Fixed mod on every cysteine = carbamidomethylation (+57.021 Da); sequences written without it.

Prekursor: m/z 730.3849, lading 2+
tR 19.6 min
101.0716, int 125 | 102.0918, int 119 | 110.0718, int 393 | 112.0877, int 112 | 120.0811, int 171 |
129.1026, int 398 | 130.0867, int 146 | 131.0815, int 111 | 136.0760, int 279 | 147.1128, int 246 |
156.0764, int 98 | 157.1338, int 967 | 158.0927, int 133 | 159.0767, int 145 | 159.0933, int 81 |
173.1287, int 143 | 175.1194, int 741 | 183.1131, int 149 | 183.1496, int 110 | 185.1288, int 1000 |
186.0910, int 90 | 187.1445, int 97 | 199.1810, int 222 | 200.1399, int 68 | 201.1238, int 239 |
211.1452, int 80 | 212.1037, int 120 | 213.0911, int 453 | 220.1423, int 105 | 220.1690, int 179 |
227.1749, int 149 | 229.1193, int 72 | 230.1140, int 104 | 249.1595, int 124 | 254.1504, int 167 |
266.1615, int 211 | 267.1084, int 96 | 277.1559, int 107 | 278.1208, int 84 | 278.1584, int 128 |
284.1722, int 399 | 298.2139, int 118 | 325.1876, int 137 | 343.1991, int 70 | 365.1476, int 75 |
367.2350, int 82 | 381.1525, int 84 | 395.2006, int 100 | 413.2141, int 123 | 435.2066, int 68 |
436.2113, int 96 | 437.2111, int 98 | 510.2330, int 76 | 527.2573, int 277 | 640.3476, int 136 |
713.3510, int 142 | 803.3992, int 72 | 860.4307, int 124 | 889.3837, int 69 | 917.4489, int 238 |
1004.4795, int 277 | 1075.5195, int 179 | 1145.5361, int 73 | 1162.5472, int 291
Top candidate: ALLSASGGYINEHK (high)
Modifications: none
Error: +5.9 ppm
Explained intensity: 65%
Bond coverage: 12 of 13
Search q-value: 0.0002
Source protein: Periodic tryptophan protein 2 (PWP2, P25635)
Taxon: Saccharomyces cerevisiae
Order taken from the database: A1-L2
Fragment annotation:
- immonium H, 110.0718
- y1-H2O, 129.1026
- y1-NH3, 130.0867
- int SA-CO, 131.0815
- immonium Y, 136.0760
- y1, 147.1128
- a2, 157.1338
- int SA, 159.0767
- int LS-CO, 173.1287
- int LS-H2O, 183.1131
- b2, 185.1288
- int LL-CO, 199.1810
- int LS, 201.1238
- int LL, 227.1749
- int YI-CO, 249.1595
- y2-H2O, 266.1615
- int EH, 267.1084
- int YI, 277.1559
- y2, 284.1722
- b3, 298.2139
- int SGGY, 365.1476
- b4-H2O, 367.2350
- int NEH, 381.1525
- y3-H2O, 395.2006
- y3, 413.2141
- y4-NH3, 510.2330
- y4, 527.2573
- y5, 640.3476
- y6, 803.3992
- y7, 860.4307
- y8, 917.4489
- y9, 1004.4795
- y10, 1075.5195
- y11, 1162.5472

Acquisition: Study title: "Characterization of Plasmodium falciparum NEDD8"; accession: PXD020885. The sample under study is from Saccharomyces cerevisiae. Experimental condition: strain: BY4741; material: anti-HA immunoprecipitate of cell lysate; genotype: rub1 deletion expressing HA-tagged P. falciparum NEDD8; treatment: anti-HA immunoprecipitation; medium: YPD; extract: in-gel tryptic digest. The protein sample was treated with trypsin for digestion. Instrument = Q Exactive HF; fragmentation = HCD.